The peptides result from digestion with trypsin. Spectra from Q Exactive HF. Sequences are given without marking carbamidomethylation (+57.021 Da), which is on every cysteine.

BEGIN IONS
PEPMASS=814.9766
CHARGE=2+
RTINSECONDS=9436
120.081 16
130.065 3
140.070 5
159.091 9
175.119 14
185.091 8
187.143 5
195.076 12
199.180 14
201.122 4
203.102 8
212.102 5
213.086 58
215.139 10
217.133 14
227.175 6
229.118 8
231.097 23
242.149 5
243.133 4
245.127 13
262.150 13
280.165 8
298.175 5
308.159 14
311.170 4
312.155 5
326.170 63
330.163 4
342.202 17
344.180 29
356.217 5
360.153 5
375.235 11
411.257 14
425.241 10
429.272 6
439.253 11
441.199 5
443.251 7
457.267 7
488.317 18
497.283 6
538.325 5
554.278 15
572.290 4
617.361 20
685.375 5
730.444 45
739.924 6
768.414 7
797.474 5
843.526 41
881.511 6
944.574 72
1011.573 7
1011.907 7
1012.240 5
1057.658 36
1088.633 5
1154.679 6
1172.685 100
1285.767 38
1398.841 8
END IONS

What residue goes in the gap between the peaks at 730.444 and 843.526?
Between the peaks lies a gap of 113.082, matching leucine or isoleucine (L/I), for which the residue mass is 113.084.

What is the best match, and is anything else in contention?
ETLIDLTIIEILSR
Estimated probability: 99%
Close rivals: nothing close

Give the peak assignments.
175.119	y(1)
187.143	internal TL-CO
199.180	internal LI-CO
201.122	internal LS
203.102	a(2)
213.086	b(2)-H2O
215.139	internal TL
227.175	internal LI
229.118	internal ID
231.097	b(2)
243.133	internal IE
245.127	y(2)-NH3
262.150	y(2)
312.155	internal DLT-H2O
326.170	b(3)-H2O
330.163	internal DLT
342.202	internal LID
344.180	b(3)
356.217	internal IIE
375.235	y(3)
429.272	a(4)
439.253	b(4)-H2O
443.251	internal TLID
457.267	b(4)
488.317	y(4)
554.278	b(5)-H2O
572.290	b(5)
617.361	y(5)
685.375	b(6)
730.444	y(6)
768.414	b(7)-H2O
843.526	y(7)
944.574	y(8)
1057.658	y(9)
1154.679	y(10)-H2O
1172.685	y(10)
1285.767	y(11)
1398.841	y(12)

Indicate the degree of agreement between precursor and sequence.
The calculated m/z is 814.9771, so the error is -0.6 ppm.

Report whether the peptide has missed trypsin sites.
Missed cleavages: none.